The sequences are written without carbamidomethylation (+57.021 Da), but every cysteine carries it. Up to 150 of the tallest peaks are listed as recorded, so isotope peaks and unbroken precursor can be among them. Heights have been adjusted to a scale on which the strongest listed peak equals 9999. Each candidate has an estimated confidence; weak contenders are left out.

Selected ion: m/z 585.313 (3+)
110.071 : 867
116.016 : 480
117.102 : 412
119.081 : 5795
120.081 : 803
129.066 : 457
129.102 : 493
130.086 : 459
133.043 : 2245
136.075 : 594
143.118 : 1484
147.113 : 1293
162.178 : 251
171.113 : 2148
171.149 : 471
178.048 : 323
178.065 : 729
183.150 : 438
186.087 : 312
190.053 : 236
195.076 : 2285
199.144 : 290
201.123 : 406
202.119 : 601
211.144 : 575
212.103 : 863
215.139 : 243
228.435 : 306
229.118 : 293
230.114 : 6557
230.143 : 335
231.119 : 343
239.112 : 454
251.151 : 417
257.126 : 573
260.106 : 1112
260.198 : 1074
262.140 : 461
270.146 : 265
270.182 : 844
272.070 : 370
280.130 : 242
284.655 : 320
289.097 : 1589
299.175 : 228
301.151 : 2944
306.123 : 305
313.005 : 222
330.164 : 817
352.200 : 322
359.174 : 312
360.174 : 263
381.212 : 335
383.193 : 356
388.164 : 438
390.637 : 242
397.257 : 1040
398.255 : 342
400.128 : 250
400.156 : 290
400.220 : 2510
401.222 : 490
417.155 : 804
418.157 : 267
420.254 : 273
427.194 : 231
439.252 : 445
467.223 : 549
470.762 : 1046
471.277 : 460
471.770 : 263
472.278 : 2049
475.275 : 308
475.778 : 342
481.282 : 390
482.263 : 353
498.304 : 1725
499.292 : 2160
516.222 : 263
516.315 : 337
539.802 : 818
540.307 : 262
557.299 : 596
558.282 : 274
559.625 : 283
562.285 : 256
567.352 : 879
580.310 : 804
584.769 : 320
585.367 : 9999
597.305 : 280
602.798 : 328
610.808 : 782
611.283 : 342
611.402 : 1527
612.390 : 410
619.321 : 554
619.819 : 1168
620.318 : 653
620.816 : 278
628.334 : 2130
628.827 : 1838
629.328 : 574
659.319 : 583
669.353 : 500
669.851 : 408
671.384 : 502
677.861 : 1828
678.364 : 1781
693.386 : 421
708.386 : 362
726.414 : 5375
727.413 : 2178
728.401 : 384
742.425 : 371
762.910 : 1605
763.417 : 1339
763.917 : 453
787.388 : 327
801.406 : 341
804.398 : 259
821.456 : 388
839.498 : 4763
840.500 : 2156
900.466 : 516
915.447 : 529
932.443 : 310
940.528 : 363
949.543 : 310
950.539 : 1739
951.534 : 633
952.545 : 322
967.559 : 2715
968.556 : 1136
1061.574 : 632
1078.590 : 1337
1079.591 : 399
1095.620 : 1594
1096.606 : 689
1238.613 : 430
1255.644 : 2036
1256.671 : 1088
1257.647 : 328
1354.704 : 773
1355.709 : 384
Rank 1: TQAVVCQQLDLTHLK
Estimated confidence: very strong, 99%
Elemental formula: C75H128N22O24S
Explained intensity: 63%
Cleavages seen: 12 of 14
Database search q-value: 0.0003
From protein: ATP-binding cassette sub-family E member 1 (Abce1, A6IYH8)
Observed mass: 1752.917 Da
Identified fragments: b2 230.114 | y6 726.414 | y7 839.498 | b3 301.151 | y8 967.559 | b4 400.220 | immonium C(cam) 133.043 | y6 isotope 727.413 | b5 499.292 | y7 isotope 840.500 | AV internal 171.113 | y10(2+) 628.334 | y10 1255.644 | y11(2+) 677.861 | y11(2+) isotope 678.364 | y8-NH3 950.539 | y4 498.304 | y13(2+) 762.910 | y9 1095.620 | CQ internal 289.097 | AV-CO internal 143.118 | y13(2+) isotope 763.417 | y9-NH3 1078.590 | y1 147.113 | y10-NH3(2+) 619.819 | y8 isotope 968.556 | VC internal 260.106 | y2 260.198 | y3 397.257 | immonium H 110.071 | b2-H2O 212.103 | AVV internal 270.182 | y9-NH3(2+) 539.802 | DLT internal 330.164 | CQQ internal 417.155 | y11 1354.704 | y10-NH3(2+) isotope 620.318 | y8-NH3 isotope 951.534 | a2 202.119 | b6 659.319 | QQ internal 257.126 | y10-H2O(2+) 619.321 | DLTH internal 467.223 | b8 915.447 | y11-NH3(2+) 669.353 | y1-H2O 129.102 | b4 isotope 401.222 | VV-CO internal 171.149 | y1-NH3 130.086 | TH internal 239.112 | y13(2+) 2nd isotope 763.917 | VCQ internal 388.164 | b11-H2O 1238.613 | HL internal 251.151 | y11-NH3(2+) isotope 669.851 | LD-CO internal 201.123 | y9-NH3 isotope 1079.591 | b5-H2O 481.282 | y11 isotope 1355.709 | b4-NH3 383.193 | b5-NH3 482.263 | b2 isotope 231.119 | y8-H2O(2+) isotope 475.778 | LTH internal 352.200 | y8-NH3 2nd isotope 952.545 | VVC internal 359.174 | y8-H2O 949.543 | y8-H2O(2+) 475.275 | LD internal 229.118 | VV internal 199.144 | y10-NH3(2+) 2nd isotope 620.816 | y7(2+) 420.254 | CQQ internal isotope 418.157 | VCQQ internal 516.222 | y9-NH3(2+) isotope 540.307 | LT internal 215.139

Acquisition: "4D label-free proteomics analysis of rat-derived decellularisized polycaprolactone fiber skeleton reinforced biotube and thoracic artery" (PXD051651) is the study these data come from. The material is from Rattus norvegicus. Sample details: material: decellularized polycaprolactone fiber reinforced biotube. Proteolysis was carried out with trypsin. The fragmentation method was HCD, and the measurements were made on Orbitrap Fusion.